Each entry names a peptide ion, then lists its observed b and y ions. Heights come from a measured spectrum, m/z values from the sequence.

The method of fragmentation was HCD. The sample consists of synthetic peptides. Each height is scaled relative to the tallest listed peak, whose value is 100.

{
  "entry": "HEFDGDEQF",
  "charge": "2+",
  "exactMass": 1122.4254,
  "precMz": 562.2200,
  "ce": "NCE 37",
  "mzs": [166.0863, 267.1088, 294.1448, 351.1299, 414.1772, 529.2042, 586.2256, 701.2526, 830.2952, 958.3537],
  "intensities": [86, 93, 4, 3, 19, 27, 20, 100, 23, 4],
  "ann": ["y1", "b2", "y2", "b6^2+", "b3", "b4", "b5", "b6", "b7", "b8"]
}

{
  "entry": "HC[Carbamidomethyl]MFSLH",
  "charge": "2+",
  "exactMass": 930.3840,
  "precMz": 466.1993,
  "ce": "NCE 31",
  "mzs": [156.0768, 269.1608, 298.0968, 332.1225, 356.1928, 388.6646, 397.6698, 429.1373, 503.2613, 576.2057, 634.3018, 663.2378, 776.3218, 794.3324],
  "intensities": [100, 7, 24, 1, 6, 1, 1, 7, 7, 6, 6, 8, 8, 12],
  "ann": ["y1", "y2", "b2", "b5^2+", "y3", "b6^2+", "y6^2+", "b3", "y4", "b4", "y5", "b5", "b6", "y6"]
}

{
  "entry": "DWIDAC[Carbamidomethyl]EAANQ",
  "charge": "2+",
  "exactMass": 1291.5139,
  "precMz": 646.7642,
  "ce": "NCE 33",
  "mzs": [147.0764, 261.1194, 302.1135, 332.1565, 403.1936, 415.1976, 530.2245, 601.2617, 890.3349, 961.3720],
  "intensities": [100, 28, 73, 6, 6, 8, 5, 6, 3, 2],
  "ann": ["y1", "y2", "b2", "y3", "y4", "b3", "b4", "b5", "b7", "b8"]
}

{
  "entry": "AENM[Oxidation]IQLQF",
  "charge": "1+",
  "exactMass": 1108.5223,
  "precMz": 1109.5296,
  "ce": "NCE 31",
  "mzs": [294.1448, 315.1299, 462.1653, 535.2875, 575.2494, 703.3079, 816.3920],
  "intensities": [13, 57, 100, 13, 36, 37, 19],
  "ann": ["y2", "b3", "b4", "y4", "b5", "b6", "b7"]
}

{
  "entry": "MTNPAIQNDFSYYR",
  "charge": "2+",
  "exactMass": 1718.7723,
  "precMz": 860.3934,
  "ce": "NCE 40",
  "mzs": [175.1190, 233.0954, 338.1823, 444.1911, 501.2456, 588.2776, 735.3461, 850.3730, 964.4159, 1092.4745, 1205.5586, 1276.5957, 1373.6484],
  "intensities": [75, 16, 19, 6, 10, 20, 100, 22, 38, 51, 36, 18, 35],
  "ann": ["y1", "b2", "y2", "b4", "y3", "y4", "y5", "y6", "y7", "y8", "y9", "y10", "y11"]
}

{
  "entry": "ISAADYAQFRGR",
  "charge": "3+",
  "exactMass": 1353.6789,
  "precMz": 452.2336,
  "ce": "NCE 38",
  "mzs": [175.1190, 201.1234, 232.1404, 268.1586, 272.1605, 332.1879, 367.7065, 388.2415, 449.2381, 506.7516, 535.3099, 542.2701, 577.7887, 621.3047, 663.3685, 734.4056, 897.4689, 1012.4959],
  "intensities": [15, 10, 11, 1, 1, 3, 7, 2, 100, 13, 4, 18, 30, 56, 4, 6, 3, 2],
  "ann": ["y1", "b2", "y2", "y4^2+", "b3", "y5^2+", "y6^2+", "y3", "y7^2+", "y8^2+", "y4", "y9^2+", "y10^2+", "y11^2+", "y5", "y6", "y7", "y8"]
}

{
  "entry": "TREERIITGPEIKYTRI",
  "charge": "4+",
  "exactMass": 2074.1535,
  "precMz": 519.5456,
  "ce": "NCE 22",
  "mzs": [132.1019, 276.6606, 336.6748, 340.7081, 387.1987, 389.2507, 397.2502, 500.2827, 508.6229, 510.2979, 528.7935, 552.3140, 562.9773, 563.6613, 589.3324, 641.8411, 680.4090, 698.3832],
  "intensities": [7, 3, 3, 9, 9, 3, 79, 9, 3, 4, 7, 31, 4, 24, 3, 100, 5, 25],
  "ann": ["y1", "y4^2+", "b5^2+", "y5^2+", "b3", "y3", "y6^2+", "b8^2+", "b13^3+", "y8^2+", "b9^2+", "y4", "b14^3+", "y14^3+", "y10^2+", "b11^2+", "y5", "b12^2+"]
}

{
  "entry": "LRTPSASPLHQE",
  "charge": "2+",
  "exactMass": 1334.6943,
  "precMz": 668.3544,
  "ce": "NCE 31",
  "mzs": [148.0604, 270.1924, 276.1190, 371.2401, 405.7271, 413.1779, 526.2620, 530.7985, 594.8278, 611.8124, 623.3148, 626.3621, 710.3468, 713.3940, 810.4468, 923.5309, 965.4687, 1060.5898, 1066.5164],
  "intensities": [1, 6, 22, 5, 6, 48, 1, 52, 65, 2, 17, 7, 5, 32, 1, 100, 7, 46, 5],
  "ann": ["y1", "b2", "y2", "b3", "b8^2+", "y3", "y4", "b10^2+", "b11^2+", "y11^2+", "y5", "b6", "y6", "b7", "b8", "b9", "y9", "b10", "y10"]
}

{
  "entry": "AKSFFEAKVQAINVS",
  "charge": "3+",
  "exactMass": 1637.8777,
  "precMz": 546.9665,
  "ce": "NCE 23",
  "mzs": [106.0499, 200.1394, 205.1183, 287.1714, 319.1612, 355.6790, 391.1976, 432.2453, 434.2398, 455.2451, 503.2824, 504.7793, 568.8086, 581.3082, 604.3271, 660.8691, 676.8641, 710.3508, 717.8906, 720.3801, 767.4248, 781.3879, 909.4828, 1008.5513, 1136.6099, 1207.6470],
  "intensities": [21, 4, 10, 1, 2, 1, 1, 1, 1, 1, 1, 1, 4, 3, 31, 24, 2, 5, 100, 1, 36, 4, 1, 1, 1, 1],
  "ann": ["y1", "b2", "y2", "b3", "y3", "b6^2+", "b7^2+", "y4", "b4", "b8^2+", "y5", "b9^2+", "b10^2+", "b5", "b11^2+", "b12^2+", "y12^2+", "b6", "b13^2+", "y13^2+", "b14^2+", "b7", "b8", "b9", "b10", "b11"]
}

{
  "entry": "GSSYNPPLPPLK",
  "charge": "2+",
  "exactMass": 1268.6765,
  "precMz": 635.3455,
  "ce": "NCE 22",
  "mzs": [145.0608, 147.1128, 232.0928, 260.1969, 332.7232, 357.2496, 381.2496, 395.1561, 438.2711, 454.3024, 509.1991, 519.8027, 563.3188, 567.3865, 606.2518, 606.8348, 664.4392, 703.3046, 761.4920, 816.3887, 875.5349, 913.4414, 1038.5983, 1123.5782, 1125.6302],
  "intensities": [1, 3, 2, 1, 1, 4, 7, 4, 5, 47, 20, 3, 4, 1, 3, 1, 9, 1, 100, 18, 22, 2, 3, 2, 2],
  "ann": ["b2", "y1", "b3", "y2", "y6^2+", "y3", "y7^2+", "b4", "y8^2+", "y4", "b5", "y9^2+", "y10^2+", "y5", "b6", "y11^2+", "y6", "b7", "y7", "b8", "y8", "b9", "y9", "b11", "y10"]
}

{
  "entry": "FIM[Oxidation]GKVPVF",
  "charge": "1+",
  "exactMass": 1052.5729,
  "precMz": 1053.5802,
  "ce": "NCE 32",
  "mzs": [261.1598, 362.2074, 408.1952, 465.2166, 593.3116, 692.3800, 789.4327, 888.5012],
  "intensities": [15, 15, 54, 15, 57, 100, 4, 7],
  "ann": ["b2", "y3", "b3", "b4", "b5", "b6", "b7", "b8"]
}

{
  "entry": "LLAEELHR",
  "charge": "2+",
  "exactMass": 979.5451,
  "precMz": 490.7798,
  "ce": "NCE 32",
  "mzs": [175.1190, 227.1754, 277.6559, 298.2125, 312.1779, 342.1772, 377.6957, 425.2619, 427.2551, 434.2378, 554.3045, 556.2977, 669.3818, 683.3471, 754.3842, 806.4407, 867.4683],
  "intensities": [12, 25, 1, 3, 5, 3, 13, 8, 1, 12, 16, 1, 1, 22, 100, 1, 15],
  "ann": ["y1", "b2", "y4^2+", "b3", "y2", "y5^2+", "y6^2+", "y3", "b4", "y7^2+", "y4", "b5", "b6", "y5", "y6", "b7", "y7"]
}

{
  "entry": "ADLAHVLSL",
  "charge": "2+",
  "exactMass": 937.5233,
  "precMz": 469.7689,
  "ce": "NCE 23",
  "mzs": [110.0706, 132.1019, 187.0713, 219.1339, 300.1554, 304.1635, 332.2180, 360.7056, 371.1925, 376.7369, 404.2216, 431.2864, 434.2504, 508.2514, 568.3453, 607.3198, 639.3824, 720.4039, 752.4665, 807.4359, 867.4935],
  "intensities": [1, 50, 26, 100, 6, 1, 3, 4, 1, 9, 13, 1, 1, 10, 6, 38, 22, 98, 35, 63, 12],
  "ann": ["immonium H", "y1", "b2", "y2", "b3", "b6^2+", "y3", "b7^2+", "b4", "y7^2+", "b8^2+", "y4", "y8^2+", "b5", "y5", "b6", "y6", "b7", "y7", "b8", "y8"]
}